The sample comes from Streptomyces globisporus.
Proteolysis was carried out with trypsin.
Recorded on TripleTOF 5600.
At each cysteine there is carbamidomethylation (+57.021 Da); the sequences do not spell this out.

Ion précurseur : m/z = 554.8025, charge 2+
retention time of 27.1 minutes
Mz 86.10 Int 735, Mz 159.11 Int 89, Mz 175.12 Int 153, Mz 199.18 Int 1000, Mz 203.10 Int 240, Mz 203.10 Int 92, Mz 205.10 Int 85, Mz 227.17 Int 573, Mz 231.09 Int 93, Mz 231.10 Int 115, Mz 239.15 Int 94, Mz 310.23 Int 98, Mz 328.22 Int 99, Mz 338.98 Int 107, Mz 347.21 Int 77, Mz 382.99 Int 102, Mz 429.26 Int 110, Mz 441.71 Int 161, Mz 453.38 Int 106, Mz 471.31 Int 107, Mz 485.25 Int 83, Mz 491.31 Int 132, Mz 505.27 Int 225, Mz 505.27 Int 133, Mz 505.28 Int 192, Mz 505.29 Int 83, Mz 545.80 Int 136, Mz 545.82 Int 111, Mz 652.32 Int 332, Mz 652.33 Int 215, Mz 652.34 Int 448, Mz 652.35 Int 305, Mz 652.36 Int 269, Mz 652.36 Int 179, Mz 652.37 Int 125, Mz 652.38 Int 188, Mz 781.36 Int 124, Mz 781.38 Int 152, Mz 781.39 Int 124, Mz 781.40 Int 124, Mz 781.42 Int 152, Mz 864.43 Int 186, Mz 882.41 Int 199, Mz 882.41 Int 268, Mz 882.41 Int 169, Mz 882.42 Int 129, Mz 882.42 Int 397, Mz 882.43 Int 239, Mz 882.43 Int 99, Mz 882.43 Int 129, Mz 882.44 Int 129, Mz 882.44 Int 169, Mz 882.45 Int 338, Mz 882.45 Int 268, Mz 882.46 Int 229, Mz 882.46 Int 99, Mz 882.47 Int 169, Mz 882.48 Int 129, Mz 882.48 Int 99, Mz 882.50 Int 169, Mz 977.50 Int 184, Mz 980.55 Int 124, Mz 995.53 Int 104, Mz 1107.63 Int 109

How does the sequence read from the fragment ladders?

The precursor m/z of 554.8025 at charge 2+ translates to a neutral mass of 1107.590 Da.

Starting from water plus a proton (19.018), the y series reads from the C-terminus:
y1 175.12: +156.10 = R
y? 505.27: +330.15 = a gap (residues unknown)
y? 652.34: +147.07 = F
y? 781.38: +129.04 = E
y? 882.43: +101.05 = T
y? 995.53: +113.10 = L/I
The last y ion falls 113.07 short of MH+, which corresponds to L/I

Series: b; read from: N-terminus; start: a proton (1.007):
b2 227.17: +226.16 = possibly L/I + L/I
b3 328.22: +101.05 = T

Putting the steps together: LLTEF[330.15]R. This is not a full sequence. L = Leu or Ile.

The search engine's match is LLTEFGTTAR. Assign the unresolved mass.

The gap of 330.15 is GTTA, calculated 330.154.
The whole peptide comes to 1107.592 Da, against 1107.590 measured.

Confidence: 99%
Peak identities: a2 at 199.18, immonium L/I at 86.10, b2 at 227.17, y6 at 652.34, y8-H2O at 864.43, y9-H2O at 977.50, y8²⁺ at 441.71, y1 at 175.12, y7 at 781.38, precursor-H2O²⁺ at 545.80, y5 at 505.27, y9 at 995.53, y8 at 882.43, b3 at 328.22